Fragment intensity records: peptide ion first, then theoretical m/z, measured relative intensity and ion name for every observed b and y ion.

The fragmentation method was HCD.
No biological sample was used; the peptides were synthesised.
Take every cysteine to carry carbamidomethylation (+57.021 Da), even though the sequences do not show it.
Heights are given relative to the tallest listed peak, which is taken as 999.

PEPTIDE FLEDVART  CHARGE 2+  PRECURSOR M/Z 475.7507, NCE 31
1) 261.160[130] [b2]
2) 276.167[20] [y2]
3) 347.204[80] [y3]
4) 446.272[250] [y4]
5) 561.299[290] [y5]
6) 690.342[999] [y6]
7) 803.426[210] [y7]

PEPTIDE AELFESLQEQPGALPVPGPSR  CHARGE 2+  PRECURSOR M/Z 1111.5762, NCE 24
1) 175.119[20] [y1]
2) 201.087[20] [b2]
3) 314.171[60] [b3]
4) 359.204[40] [y3]
5) 416.225[20] [y4]
6) 461.239[30] [b4]
7) 513.278[999] [y5]
8) 590.282[60] [b5]
9) 612.346[20] [y6]
10) 677.314[60] [b6]
11) 709.399[589] [y7]
12) 790.398[80] [b7]
13) 822.483[220] [y8]
14) 893.520[20] [y9]
15) 918.457[100] [b8]
16) 950.542[40] [y10]
17) 954.994[10] [y18++]
18) 1047.499[90] [b9]
19) 1047.595[719] [y11]
20) 1175.558[210] [b10]
21) 1175.653[110] [y12]
22) 1304.696[140] [y13]
23) 1400.669[60] [b13]
24) 1432.754[120] [y14]
25) 1513.753[100] [b14]
26) 1545.838[40] [y15]
27) 1632.870[60] [y16]
28) 1709.875[60] [b16]
29) 1761.913[20] [y17]

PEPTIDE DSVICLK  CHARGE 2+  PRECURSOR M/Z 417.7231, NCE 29
1) 147.113[80] [y1]
2) 203.066[230] [b2]
3) 260.197[140] [y2]
4) 302.135[30] [b3]
5) 316.694[40] [y5++]
6) 360.210[10] [y6++]
7) 420.228[460] [y3]
8) 533.312[999] [y4]
9) 632.380[460] [y5]
10) 719.412[30] [y6]

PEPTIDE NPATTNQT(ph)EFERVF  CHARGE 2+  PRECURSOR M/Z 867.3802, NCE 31
1) 212.103[999] [b2]
2) 283.140[400] [b3]
3) 384.188[270] [b4]
4) 421.256[330] [y3]
5) 550.298[350] [y4]
6) 697.367[509] [y5]
7) 810.359[290] [y13++]
8) 826.409[350] [y6]
9) 1350.573[280] [y10]
10) 1451.620[350] [y11]

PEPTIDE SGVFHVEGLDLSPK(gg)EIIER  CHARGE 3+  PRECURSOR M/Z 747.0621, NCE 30
1) 175.119[60] [y1]
2) 244.129[30] [b3]
3) 304.162[30] [y2]
4) 417.246[50] [y3]
5) 451.259[20] [y6++]
6) 499.785[999] [y7++]
7) 521.254[80] [b10++]
8) 528.257[60] [b5]
9) 530.330[50] [y4]
10) 543.301[190] [y8++]
11) 577.796[10] [b11++]
12) 599.843[20] [y9++]
13) 621.312[40] [b12++]
14) 627.325[100] [b6]
15) 659.372[120] [y5]
16) 756.367[60] [b7]
17) 813.389[30] [b8]
18) 856.465[10] [y14++]
19) 901.510[70] [y6]
20) 924.994[30] [y15++]
21) 926.473[60] [b9]
22) 998.563[350] [y7]
23) 1041.500[260] [b10]
24) 1085.595[90] [y8]
25) 1154.584[80] [b11]
26) 1198.679[10] [y9]
27) 1241.616[90] [b12]

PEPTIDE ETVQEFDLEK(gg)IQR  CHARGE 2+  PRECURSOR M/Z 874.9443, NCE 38
1) 175.119[360] [y1]
2) 231.098[260] [b2]
3) 303.178[280] [y2]
4) 330.166[70] [b3]
5) 416.262[270] [y3]
6) 458.225[70] [b4]
7) 658.399[500] [y4]
8) 787.442[490] [y5]
9) 900.526[969] [y6]
10) 1015.553[759] [y7]
11) 1162.621[999] [y8]
12) 1291.664[829] [y9]
13) 1419.723[300] [y10]
14) 1518.791[60] [y11]

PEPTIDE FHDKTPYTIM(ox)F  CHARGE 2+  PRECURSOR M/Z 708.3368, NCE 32
1) 166.086[346] [y1]
2) 285.135[960] [b2]
3) 313.122[999] [y2]
4) 400.162[218] [b3]
5) 426.206[90] [y3]
6) 495.738[179] [b8++]
7) 528.257[192] [b4]
8) 552.280[102] [b9++]
9) 625.797[90] [b10++]
10) 629.304[384] [b5]
11) 634.803[115] [y10++]
12) 787.370[102] [y6]
13) 888.417[64] [y7]
14) 889.420[141] [b7]
15) 990.468[192] [b8]
16) 1103.552[218] [b9]
17) 1131.539[102] [y9]